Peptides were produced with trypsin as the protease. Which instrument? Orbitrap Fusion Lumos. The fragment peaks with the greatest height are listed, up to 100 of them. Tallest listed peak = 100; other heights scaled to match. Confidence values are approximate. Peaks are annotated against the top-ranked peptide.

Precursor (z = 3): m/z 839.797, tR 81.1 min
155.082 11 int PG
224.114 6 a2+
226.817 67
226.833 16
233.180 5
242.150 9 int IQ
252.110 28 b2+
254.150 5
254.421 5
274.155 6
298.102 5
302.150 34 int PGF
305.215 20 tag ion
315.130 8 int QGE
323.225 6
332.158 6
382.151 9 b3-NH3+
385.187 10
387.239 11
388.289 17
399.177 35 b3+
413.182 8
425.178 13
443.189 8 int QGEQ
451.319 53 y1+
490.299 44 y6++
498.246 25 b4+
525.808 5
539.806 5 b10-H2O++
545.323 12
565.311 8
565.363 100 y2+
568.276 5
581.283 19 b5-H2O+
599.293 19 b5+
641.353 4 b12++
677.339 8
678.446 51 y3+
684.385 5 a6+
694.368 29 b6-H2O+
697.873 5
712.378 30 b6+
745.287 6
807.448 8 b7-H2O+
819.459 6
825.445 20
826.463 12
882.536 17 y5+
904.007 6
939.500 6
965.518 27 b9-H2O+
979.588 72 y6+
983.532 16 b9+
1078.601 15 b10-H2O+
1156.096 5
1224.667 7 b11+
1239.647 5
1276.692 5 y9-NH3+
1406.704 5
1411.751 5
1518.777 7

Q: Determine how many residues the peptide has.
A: Length: 20 residues.

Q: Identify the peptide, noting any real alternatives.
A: NHFVTILGTIQGEQPGFINK(+304.21) (almost certain, 99%)

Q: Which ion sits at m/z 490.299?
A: The peak at m/z 490.299 is the ion y6++, which here means the last 6 residues (PGFINK), charge 2+.

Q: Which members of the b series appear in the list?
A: b2, b3, b4, b5, b6, b9, b11 and b12.

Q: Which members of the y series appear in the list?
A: y1, y2, y3, y5 and y6.